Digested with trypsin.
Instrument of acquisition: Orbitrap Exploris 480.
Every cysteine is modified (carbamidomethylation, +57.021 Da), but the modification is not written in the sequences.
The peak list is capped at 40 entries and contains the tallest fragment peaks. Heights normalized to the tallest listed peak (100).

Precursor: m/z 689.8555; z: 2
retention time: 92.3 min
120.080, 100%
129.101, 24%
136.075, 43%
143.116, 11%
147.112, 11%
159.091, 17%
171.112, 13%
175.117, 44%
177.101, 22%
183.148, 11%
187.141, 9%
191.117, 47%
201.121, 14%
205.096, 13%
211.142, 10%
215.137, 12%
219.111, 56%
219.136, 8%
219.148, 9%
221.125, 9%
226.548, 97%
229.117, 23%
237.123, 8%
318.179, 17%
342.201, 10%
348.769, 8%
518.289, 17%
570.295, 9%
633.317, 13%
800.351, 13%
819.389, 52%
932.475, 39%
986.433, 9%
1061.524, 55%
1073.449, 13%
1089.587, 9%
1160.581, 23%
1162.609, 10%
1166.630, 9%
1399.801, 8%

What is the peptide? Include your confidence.
  AFVELWDEITR 99%

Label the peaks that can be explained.
120.080,immonium F
159.091,immonium W
175.117,y1
187.141,IT-28 internal
191.117,a2
201.121,VE-28 internal
215.137,IT internal
219.111,b2
229.117,VE internal
318.179,b3
342.201,VEL internal
518.289,y4
633.317,y5
819.389,y6
932.475,y7
1061.524,y8
1160.581,y9